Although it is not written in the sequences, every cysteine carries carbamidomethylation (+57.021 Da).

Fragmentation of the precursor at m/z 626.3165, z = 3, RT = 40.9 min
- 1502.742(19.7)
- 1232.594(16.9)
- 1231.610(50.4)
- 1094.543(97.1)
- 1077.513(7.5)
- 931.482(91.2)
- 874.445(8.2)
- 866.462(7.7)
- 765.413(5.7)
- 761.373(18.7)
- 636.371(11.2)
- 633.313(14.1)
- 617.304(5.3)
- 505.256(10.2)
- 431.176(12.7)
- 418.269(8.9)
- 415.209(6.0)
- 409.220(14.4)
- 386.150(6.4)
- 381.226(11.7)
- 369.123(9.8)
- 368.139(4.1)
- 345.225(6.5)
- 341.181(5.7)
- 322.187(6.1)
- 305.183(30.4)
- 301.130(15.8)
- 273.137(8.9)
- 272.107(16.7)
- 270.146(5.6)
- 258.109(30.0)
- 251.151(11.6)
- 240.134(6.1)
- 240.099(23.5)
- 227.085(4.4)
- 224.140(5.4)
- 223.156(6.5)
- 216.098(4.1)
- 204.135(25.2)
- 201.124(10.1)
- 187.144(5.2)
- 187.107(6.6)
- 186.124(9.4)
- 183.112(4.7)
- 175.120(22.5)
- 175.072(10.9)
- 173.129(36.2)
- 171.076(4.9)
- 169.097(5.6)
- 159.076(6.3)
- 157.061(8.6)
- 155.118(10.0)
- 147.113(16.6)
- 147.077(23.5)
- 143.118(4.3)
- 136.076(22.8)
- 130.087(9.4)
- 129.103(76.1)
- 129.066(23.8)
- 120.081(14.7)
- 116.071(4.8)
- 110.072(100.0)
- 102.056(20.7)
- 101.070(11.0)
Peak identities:
mz,ion
101.070,imm. Q
110.072,imm. H
136.076,imm. Y
147.077,a2
157.061,b2-18
159.076,SA internal
169.097,VS-18 internal
173.129,TV-28 internal
175.072,b2
175.120,y1
183.112,TV-18 internal
187.107,VS internal
201.124,TV internal
223.156,LH-28 internal
251.151,LH internal
258.109,b3-18
273.137,HY-28 internal
301.130,HY internal
322.187,ALH internal
345.225,y3
409.220,SALH internal
505.256,y4
633.313,y5
761.373,y6
931.482,y8
1077.513,y9-17
1094.543,y9
1231.610,y10
1502.742,y13
Possible sequences:
1. SSTVSALHYGLQQCGIR (0.99)
Molecular formula: C79H129N25O26S | Matched intensity: 61% | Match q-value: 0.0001 | Observed mass: 1875.928 Da

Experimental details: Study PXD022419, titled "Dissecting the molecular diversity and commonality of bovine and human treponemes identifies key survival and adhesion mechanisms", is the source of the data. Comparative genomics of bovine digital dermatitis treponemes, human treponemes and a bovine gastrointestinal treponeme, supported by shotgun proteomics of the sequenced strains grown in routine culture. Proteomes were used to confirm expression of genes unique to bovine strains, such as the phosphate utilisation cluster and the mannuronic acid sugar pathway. Sample details: material: cell pellet. Digestion enzyme: trypsin. The mass spectrometer was Q Exactive.